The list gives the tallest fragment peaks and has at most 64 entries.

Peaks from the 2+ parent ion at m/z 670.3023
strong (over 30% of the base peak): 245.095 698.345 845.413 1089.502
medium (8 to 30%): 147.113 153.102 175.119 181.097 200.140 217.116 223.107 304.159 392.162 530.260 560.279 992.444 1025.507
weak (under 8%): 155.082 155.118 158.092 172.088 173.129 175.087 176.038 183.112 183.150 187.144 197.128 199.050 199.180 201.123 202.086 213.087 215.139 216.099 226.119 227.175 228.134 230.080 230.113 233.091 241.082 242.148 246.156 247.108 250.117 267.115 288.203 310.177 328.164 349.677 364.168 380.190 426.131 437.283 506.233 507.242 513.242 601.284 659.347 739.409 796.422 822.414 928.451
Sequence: SYPM(ox)FPAPEER
Assignment confidence: 99%
Modified residues: oxidation on M4
Calculated mass: 1338.5914 Da
Precursor mass error: -1.0 ppm
Intensity explained: 60%
Cleavages seen: 7 of 10
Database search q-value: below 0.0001
Precursor neutral mass: 1338.590 Da
Stretches of unproven order: S1-Y2, P6-A7, P8-E9
Peak assignments: 158.092 [y1-NH3] | 175.119 [y1] | 223.107 [a2] | 233.091 [b2-H2O] | 245.095 [int PM(ox)] | 304.159 [y2] | 349.677 [y6++] | 392.162 [int PM(ox)F] | 530.260 [y4] | 698.345 [y6] | 845.413 [y7] | 928.451 [y8-CH4SO] | 992.444 [y8] | 1025.507 [y9-CH4SO] | 1089.502 [y9]

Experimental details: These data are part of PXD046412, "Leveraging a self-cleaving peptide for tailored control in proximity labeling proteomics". The origin of the sample is Homo sapiens. Recorded for this sample: material: cells; extract: streptavidin pull-down of biotinylated proteins. Protein digestion was performed with trypsin. Data were collected on Q Exactive HF. The software merged each recognised isotope cluster into one peak at charge 1.